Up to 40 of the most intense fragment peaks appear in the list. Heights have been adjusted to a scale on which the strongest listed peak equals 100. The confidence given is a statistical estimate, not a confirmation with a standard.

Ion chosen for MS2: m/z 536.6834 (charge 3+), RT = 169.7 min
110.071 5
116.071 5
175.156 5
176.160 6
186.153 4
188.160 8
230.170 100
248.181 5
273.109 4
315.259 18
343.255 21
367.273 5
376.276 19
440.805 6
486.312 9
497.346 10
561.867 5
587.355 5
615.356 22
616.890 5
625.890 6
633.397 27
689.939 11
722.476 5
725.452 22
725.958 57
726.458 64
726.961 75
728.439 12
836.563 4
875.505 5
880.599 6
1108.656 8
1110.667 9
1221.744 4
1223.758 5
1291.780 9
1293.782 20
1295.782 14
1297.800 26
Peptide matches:
* (+229.16)-IE(+14.02)EIFK(+229.16)K(+229.16) (prob. 90%)
Modifications: a TMT 6/10/11-plex tag on the N-terminus, methylation on E2, a TMT 6/10/11-plex tag on K6 and a TMT 6/10/11-plex tag on K7
Calculated mass: 1607.0267 Da
Error: +1.1 ppm
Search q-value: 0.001
Protein: Creatine kinase M-type (Ckm, P07310)
Position in protein: 260-266
Organism: Mus musculus
Assignments:
  230.17 whole tag
  315.26 a1+
  343.26 b1+
  367.27 y2++
  376.28 y1+
  440.81 y3++
  486.31 b2+
  497.35 y4++
  561.87 y5++
  587.36 a3+
  615.36 b3+
  616.89 b6++
  633.40 y6++
  728.44 b4+
  875.51 b5+
  880.60 y3+

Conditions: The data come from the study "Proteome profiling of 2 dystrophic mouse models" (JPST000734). Sample from Mus musculus. Conditions of this sample: strain: C57BL/6 background; material: tibialis anterior muscle; health: mixed: healthy and Duchenne muscular dystrophy models; time: 16 weeks of age; multiplexed genotypes: wild type, mdx, mdx52 (3 mice each). Protein cleavage by trypsin. Instrument = Q Exactive; fragmentation = HCD.